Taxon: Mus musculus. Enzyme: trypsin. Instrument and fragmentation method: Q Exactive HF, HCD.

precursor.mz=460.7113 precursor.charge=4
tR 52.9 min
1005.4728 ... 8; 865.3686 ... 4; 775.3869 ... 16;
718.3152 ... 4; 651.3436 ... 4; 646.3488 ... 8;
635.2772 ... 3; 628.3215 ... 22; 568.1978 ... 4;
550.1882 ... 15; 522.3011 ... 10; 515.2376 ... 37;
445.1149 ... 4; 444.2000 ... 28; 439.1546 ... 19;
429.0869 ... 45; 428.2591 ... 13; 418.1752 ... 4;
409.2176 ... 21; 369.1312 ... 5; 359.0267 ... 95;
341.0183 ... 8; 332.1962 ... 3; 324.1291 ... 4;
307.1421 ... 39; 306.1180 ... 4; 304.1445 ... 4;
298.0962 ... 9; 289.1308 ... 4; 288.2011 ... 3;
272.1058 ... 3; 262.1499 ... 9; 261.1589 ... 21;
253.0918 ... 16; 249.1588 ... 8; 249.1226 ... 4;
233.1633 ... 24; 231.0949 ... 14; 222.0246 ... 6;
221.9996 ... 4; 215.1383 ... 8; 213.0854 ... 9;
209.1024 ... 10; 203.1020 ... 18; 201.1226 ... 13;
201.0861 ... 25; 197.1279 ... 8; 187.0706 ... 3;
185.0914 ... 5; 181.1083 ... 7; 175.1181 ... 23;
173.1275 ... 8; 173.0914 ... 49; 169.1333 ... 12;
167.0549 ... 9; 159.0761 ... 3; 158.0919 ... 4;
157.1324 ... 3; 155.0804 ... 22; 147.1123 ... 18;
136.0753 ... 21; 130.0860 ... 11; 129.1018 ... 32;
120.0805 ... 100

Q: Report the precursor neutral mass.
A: With 1.00728 as the proton mass, (m/z − 1.00728) × 4 = 1838.816 Da.

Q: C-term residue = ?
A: K (lysine).

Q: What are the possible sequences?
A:
- AEGEHDPVTEFIAHC[+57.0215]K (confidence 99%)

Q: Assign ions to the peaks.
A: 120.0805 -> imm. F, 173.0914 -> a2, 307.1421 -> y2, 515.2376 -> y4, 129.1018 -> y1-H2O, 444.2000 -> y3, 201.0861 -> b2, 628.3215 -> y5, 439.1546 -> internal GEHD, 147.1123 -> y1, 775.3869 -> y6, 130.0860 -> y1-NH3, 1005.4728 -> y8, 369.1312 -> internal AHC[+57.0215], 289.1308 -> y2-H2O, 306.1180 -> internal GEH-H2O, 324.1291 -> internal GEH, 332.1962 -> internal FIA

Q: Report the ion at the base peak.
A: m/z 120.0805, ion imm. F, the immonium ion of phenylalanine.

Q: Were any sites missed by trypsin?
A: Zero missed sites.

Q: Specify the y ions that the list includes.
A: y1, y2, y3, y4, y5, y6 and y8.